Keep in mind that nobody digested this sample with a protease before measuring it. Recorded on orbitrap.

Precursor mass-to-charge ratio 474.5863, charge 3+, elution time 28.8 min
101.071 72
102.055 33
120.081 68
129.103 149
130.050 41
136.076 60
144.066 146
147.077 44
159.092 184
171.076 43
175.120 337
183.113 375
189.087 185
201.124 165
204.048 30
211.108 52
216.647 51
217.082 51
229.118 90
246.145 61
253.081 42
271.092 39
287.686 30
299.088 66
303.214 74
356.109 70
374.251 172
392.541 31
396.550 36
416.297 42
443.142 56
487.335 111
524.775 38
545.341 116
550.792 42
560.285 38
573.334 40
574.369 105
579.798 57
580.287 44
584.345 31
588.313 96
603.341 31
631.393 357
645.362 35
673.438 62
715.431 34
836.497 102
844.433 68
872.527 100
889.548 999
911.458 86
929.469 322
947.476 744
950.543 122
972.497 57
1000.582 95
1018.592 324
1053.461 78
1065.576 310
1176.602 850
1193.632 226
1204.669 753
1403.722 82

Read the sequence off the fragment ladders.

Precursor m/z 474.5863 at 3+ works out to 1420.737 Da neutral mass.

y ladder from the C-terminus, baseline water + proton = 19.018:
y1 175.120: +156.102 = R
y2 303.214: +128.094 = K
y3 416.297: +113.083 = L/I
y4 545.341: +129.044 = E
y5 673.438: +128.097 = K
y6 836.497: +163.059 = Y
y7 950.543: +114.046 = N
y8 1065.576: +115.033 = D
y9 1193.632: +128.056 = Q
Remainder from the last y ion to MH+: 228.11 = tentatively D + L/I, or E + V, or M + P, order unknown

Result: <gap 228.11>QDNYKELKR, incomplete where a mass is shown. Read L as L or I.

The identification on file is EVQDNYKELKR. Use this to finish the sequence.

EV accounts for the 228.11 gap (calc. 228.111).
Whole peptide: calculated 1420.731 Da, measured 1420.737.

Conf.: very strong, 99%
Ions assigned: imm. Q = 101.071, a(1)+ = 102.055, imm. Y = 136.076, y(1)+ = 175.120, a(2)+ = 201.124, b(2)-H2O+ = 211.108, b(2)+ = 229.118, y(2)+ = 303.214, y(3)+ = 416.297, y(8)-NH3++ = 524.775, y(4)+ = 545.341, y(9)-H2O++ = 588.313, y(5)+ = 673.438, y(6)+ = 836.497, y(7)+ = 950.543, y(8)+ = 1065.576, y(9)-NH3+ = 1176.602, y(9)+ = 1193.632